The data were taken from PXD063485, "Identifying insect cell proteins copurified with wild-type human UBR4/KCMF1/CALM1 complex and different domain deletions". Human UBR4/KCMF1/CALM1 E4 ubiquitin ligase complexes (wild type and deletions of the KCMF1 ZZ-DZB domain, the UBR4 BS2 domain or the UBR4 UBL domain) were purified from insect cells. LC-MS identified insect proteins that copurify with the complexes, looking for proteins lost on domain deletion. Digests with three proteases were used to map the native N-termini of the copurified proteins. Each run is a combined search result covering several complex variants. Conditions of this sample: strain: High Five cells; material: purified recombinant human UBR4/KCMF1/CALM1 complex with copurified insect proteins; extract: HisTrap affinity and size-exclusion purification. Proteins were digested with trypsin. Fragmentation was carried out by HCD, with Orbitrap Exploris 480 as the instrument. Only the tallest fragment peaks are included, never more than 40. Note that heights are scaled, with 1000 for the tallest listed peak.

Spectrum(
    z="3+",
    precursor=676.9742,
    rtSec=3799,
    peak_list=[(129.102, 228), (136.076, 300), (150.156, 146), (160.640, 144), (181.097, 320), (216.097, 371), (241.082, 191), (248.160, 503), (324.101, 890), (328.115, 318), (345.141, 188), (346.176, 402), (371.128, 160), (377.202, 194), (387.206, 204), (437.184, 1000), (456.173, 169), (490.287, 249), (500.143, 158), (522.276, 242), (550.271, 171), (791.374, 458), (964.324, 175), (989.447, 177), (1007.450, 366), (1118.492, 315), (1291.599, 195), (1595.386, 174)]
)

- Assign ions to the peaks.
  129.102 y1-H2O+ | 136.076 immonium Y | 216.097 int. SQ | 248.160 y2+ | 324.101 b2+ | 345.141 int. SQE | 377.202 y3+ | 387.206 int. C(+57.02)LI | 437.184 b3+ | 490.287 y4+ | 522.276 a4+ | 550.271 b4+ | 791.374 y7+ | 989.447 y9-H2O+ | 1007.450 y9+ | 1118.492 y10-NH3+

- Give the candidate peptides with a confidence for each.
  YC(+57.02)LISQEQDTDGELETK
Estimated probability: 0.99

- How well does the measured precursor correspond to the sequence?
  Error +0.7 ppm vs. calculated m/z 676.9737.